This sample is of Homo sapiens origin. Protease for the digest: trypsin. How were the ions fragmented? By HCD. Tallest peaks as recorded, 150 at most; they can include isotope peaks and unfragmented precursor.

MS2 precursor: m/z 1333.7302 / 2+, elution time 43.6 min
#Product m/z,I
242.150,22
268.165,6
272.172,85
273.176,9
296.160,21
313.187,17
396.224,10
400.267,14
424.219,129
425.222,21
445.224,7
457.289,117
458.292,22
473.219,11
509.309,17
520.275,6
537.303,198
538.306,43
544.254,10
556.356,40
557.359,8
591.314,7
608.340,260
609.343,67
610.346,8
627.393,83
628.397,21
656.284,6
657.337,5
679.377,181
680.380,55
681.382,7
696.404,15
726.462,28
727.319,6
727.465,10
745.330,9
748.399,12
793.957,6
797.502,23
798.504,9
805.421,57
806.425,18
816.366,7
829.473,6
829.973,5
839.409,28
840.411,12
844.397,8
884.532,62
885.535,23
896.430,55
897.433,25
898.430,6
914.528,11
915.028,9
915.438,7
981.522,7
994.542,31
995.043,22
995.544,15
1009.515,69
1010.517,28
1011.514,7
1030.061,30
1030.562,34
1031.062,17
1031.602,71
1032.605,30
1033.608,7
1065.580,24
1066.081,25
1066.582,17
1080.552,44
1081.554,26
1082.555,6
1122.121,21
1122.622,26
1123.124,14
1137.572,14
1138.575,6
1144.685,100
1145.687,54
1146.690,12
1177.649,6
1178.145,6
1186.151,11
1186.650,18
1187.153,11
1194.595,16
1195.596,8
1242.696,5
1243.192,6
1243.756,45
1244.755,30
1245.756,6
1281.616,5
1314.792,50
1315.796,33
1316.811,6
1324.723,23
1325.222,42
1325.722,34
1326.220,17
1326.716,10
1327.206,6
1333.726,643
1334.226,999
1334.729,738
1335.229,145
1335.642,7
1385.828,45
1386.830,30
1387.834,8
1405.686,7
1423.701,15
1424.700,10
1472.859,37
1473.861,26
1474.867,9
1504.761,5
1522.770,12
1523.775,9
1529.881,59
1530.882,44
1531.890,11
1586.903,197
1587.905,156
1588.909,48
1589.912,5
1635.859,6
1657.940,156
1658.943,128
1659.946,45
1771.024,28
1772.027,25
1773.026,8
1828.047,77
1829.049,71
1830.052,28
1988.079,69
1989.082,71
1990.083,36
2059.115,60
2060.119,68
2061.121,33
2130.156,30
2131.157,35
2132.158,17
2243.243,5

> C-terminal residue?
That is arginine (R).

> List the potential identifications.
[Gln->pyro-Glu]-QALQLAAC[Carbamidomethyl]GLAGGSAAVLFSAVAVGKPR
Confidence: 99%

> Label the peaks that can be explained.
272.172 y2+, 400.267 y3+, 457.289 y4+, 556.356 y5+, 627.393 y6+, 726.462 y7+, 797.502 y8+, 884.532 y9+, 1031.602 y10+, 1144.685 y11+, 1243.756 y12+, 1314.792 y13+, 1385.828 y14+, 1472.859 y15+, 1529.881 y16+, 1586.903 y17+, 793.957 y17++, 1657.940 y18+, 829.473 y18++, 1771.024 y19+, 1828.047 y20+, 914.528 y20++, 1988.079 y21+, 994.542 y21++, 2059.115 y22+, 1030.061 y22++, 2130.156 y23+, 1065.580 y23++, 2243.243 y24+, 1122.121 y24++, 1186.151 y25++, 1242.696 y26++, 296.160 b3+, 424.219 b4+, 537.303 b5+, 608.340 b6+, 679.377 b7+, 839.409 b8+, 896.430 b9+, 1009.515 b10+, 1080.552 b11+, 1137.572 b12+, 1194.595 b13+, 1281.616 b14+, 1423.701 b16+, 1522.770 b17+, 1635.859 b18+, 520.275 b5-NH3+, 591.314 b6-NH3+, 1335.642 b15-NH3+, 1405.686 b16-H2O+, 1504.761 b17-H2O+, 268.165 a3+, 396.224 a4+, 509.309 a5+, 981.522 a10+, 1324.723 prec-H2O++, 1325.222 prec-NH3++, 1333.726 prec++, 242.150 LQ internal, 313.187 ALQ internal, 273.176 y2+ isotope, 425.222 b4+ isotope, 458.292 y4+ isotope, 538.306 b5+ isotope, 557.359 y5+ isotope, 609.343 b6+ isotope, 610.346 b6+ 2nd isotope, 628.397 y6+ isotope, 680.380 b7+ isotope, 681.382 b7+ 2nd isotope, 727.465 y7+ isotope, 798.504 y8+ isotope, 829.973 y18++ isotope, 840.411 b8+ isotope, 885.535 y9+ isotope, 897.433 b9+ isotope, 898.430 b9+ 2nd isotope, 915.028 y20++ isotope, 995.043 y21++ isotope, 995.544 y21++ 2nd isotope, 1010.517 b10+ isotope, 1011.514 b10+ 2nd isotope, 1030.562 y22++ isotope, 1031.062 y22++ 2nd isotope, 1032.605 y10+ isotope, 1033.608 y10+ 2nd isotope, 1066.081 y23++ isotope, 1066.582 y23++ 2nd isotope, 1081.554 b11+ isotope, 1082.555 b11+ 2nd isotope, 1122.622 y24++ isotope, 1123.124 y24++ 2nd isotope, 1138.575 b12+ isotope, 1145.687 y11+ isotope, 1146.690 y11+ 2nd isotope, 1186.650 y25++ isotope, 1187.153 y25++ 2nd isotope, 1195.596 b13+ isotope, 1243.192 y26++ isotope, 1244.755 y12+ isotope, 1245.756 y12+ 2nd isotope, 1315.796 y13+ isotope, 1316.811 y13+ 2nd isotope, 1325.722 prec-NH3++ isotope, 1326.220 prec-NH3++ 2nd isotope, 1326.716 prec-NH3++ 3rd isotope, 1334.226 prec++ isotope, 1334.729 prec++ 2nd isotope, 1335.229 prec++ 3rd isotope, 1386.830 y14+ isotope, 1387.834 y14+ 2nd isotope, 1424.700 b16+ isotope, 1473.861 y15+ isotope, 1474.867 y15+ 2nd isotope, 1523.775 b17+ isotope, 1530.882 y16+ isotope, 1531.890 y16+ 2nd isotope, 1587.905 y17+ isotope, 1588.909 y17+ 2nd isotope, 1589.912 y17+ 3rd isotope, 1658.943 y18+ isotope, 1659.946 y18+ 2nd isotope, 1772.027 y19+ isotope, 1773.026 y19+ 2nd isotope, 1829.049 y20+ isotope, 1830.052 y20+ 2nd isotope, 1989.082 y21+ isotope, 1990.083 y21+ 2nd isotope, 2060.119 y22+ isotope, 2061.121 y22+ 2nd isotope, 2131.157 y23+ isotope, 2132.158 y23+ 2nd isotope